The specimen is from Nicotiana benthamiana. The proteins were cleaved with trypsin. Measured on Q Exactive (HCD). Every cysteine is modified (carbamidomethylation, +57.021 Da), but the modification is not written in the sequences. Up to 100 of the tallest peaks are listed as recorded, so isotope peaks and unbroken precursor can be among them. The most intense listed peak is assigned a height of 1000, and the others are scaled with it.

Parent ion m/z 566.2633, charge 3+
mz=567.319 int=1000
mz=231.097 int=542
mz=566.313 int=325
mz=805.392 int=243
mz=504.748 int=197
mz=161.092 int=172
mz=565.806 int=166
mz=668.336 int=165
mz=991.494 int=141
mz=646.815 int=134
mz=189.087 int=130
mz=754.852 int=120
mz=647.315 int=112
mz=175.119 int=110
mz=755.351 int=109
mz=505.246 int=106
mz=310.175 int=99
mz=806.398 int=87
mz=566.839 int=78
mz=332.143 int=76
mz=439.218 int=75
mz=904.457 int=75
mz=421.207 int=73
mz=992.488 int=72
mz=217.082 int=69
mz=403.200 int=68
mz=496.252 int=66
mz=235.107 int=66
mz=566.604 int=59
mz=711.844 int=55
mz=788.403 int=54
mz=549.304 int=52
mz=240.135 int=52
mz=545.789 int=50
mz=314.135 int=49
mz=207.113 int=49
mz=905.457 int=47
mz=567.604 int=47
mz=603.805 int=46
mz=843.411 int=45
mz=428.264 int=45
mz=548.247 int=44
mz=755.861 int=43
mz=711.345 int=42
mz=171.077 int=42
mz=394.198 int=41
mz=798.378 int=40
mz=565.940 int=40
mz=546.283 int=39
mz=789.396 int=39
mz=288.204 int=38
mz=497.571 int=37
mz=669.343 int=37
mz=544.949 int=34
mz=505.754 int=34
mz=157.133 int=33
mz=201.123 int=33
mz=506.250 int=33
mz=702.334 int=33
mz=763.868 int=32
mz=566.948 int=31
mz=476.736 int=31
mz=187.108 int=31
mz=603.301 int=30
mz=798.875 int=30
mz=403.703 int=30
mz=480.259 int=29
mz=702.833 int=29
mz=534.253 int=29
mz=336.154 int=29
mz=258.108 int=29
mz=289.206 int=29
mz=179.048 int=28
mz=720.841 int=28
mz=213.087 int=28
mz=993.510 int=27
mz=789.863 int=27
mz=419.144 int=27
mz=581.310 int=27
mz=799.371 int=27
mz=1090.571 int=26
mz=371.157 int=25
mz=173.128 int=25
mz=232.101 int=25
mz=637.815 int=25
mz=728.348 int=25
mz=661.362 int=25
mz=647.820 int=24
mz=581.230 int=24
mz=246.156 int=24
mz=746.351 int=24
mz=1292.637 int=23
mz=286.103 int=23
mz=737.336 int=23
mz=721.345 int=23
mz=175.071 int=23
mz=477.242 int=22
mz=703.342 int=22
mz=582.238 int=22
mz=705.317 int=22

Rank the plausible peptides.
TSSESDVSVHSTFASR
Conf.: 99%

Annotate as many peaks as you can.
161.092 [a2], 171.077 [b2-H2O], 175.119 [y1], 189.087 [b2], 258.108 [b3-H2O], 336.154 [int. STF], 394.198 [y7-H2O++], 403.200 [y7++], 403.703 [y7++ isotope], 419.144 [int. SESD], 480.259 [y4], 496.252 [y9++], 545.789 [y10++], 581.310 [y5], 603.301 [y11++], 637.815 [y12-H2O++], 646.815 [y12++], 647.315 [y12++ isotope], 647.820 [y12++ 2nd isotope], 668.336 [y6], 669.343 [y6 isotope], 702.334 [y13-H2O++], 702.833 [y13-H2O++ isotope], 711.345 [y13++], 711.844 [y13++ isotope], 746.351 [y14-NH3++], 754.852 [y14++], 755.351 [y14++ isotope], 789.863 [y15-NH3++], 798.378 [y15++], 798.875 [y15++ isotope], 799.371 [y15++ 2nd isotope], 805.392 [y7], 806.398 [y7 isotope], 904.457 [y8], 905.457 [y8 isotope], 991.494 [y9], 992.488 [y9 isotope], 1090.571 [y10], 1292.637 [y12]

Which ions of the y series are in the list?
y1, y4, y5, y6, y7, y8, y9, y10, y11, y12, y13, y14 and y15.

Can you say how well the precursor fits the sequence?
Expected m/z 566.2639; deviation -1.1 ppm.

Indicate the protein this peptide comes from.
Glutamate decarboxylase (LOC104227020, A0A1U7WBT8, Nicotiana sylvestris), residues 6 to 21 (other genes whose proteins hold it: 2).

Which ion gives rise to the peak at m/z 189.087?
Peak m/z 189.087 -> b2: the first 2 residues (TS), charge 1+.